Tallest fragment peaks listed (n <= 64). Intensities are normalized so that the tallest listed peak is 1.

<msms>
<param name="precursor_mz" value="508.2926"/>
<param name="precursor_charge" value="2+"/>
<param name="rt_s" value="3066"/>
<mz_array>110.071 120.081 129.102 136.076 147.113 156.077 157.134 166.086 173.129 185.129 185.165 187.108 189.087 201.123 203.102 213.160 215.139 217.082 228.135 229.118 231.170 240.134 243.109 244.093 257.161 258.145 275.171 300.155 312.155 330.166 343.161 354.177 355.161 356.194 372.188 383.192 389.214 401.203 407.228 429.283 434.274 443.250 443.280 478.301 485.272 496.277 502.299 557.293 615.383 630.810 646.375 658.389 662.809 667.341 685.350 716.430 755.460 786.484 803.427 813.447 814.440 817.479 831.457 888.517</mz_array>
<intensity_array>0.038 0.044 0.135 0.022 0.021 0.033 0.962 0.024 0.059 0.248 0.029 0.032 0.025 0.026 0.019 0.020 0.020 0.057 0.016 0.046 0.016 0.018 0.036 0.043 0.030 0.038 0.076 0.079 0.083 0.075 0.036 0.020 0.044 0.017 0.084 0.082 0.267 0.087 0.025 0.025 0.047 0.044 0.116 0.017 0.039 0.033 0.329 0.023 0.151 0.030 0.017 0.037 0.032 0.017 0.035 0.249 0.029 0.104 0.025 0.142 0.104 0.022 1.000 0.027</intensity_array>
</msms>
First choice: AIDTIINQK
Chance of being right: 99%
Calculated monoisotopic mass: 1014.5710 Da; Mass error: -0.3 ppm; Intensity explained: 79%; Backbone bonds with an ion: 7 of 8; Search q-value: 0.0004; Stretches of unproven order: A1-I2
What each peak is: 831.457: y7, 157.134: a2, 502.299: y4, 389.214: y3, 716.430: y6, 185.129: b2, 615.383: y5, 813.447: y7-H2O, 129.102: y1-H2O, 401.203: b4, 372.188: y3-NH3, 312.155: int. IDT-H2O, 383.192: b4-H2O, 300.155: b3, 275.171: y2, 330.166: int. IDT, 217.082: int. DT, 229.118: int. ID, 443.250: int. IDTI, 485.272: y4-NH3, 258.145: y2-NH3, 243.109: int. NQ, 496.277: b5-H2O, 257.161: y2-H2O, 201.123: int. ID-CO, 189.087: int. DT-CO, 407.228: y7-H2O++, 147.113: y1, 215.139: int. TI, 356.194: int. INQ, 228.135: int. IN

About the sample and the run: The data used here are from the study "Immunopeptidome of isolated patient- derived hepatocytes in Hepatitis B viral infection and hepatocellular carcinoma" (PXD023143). Derived from Homo sapiens. Sample details: extract: HLA-I bound peptides (immunoprecipitation). No protease step here; the peptides were measured undigested. Spectra were acquired by HCD fragmentation; the instrument was Orbitrap Fusion Lumos.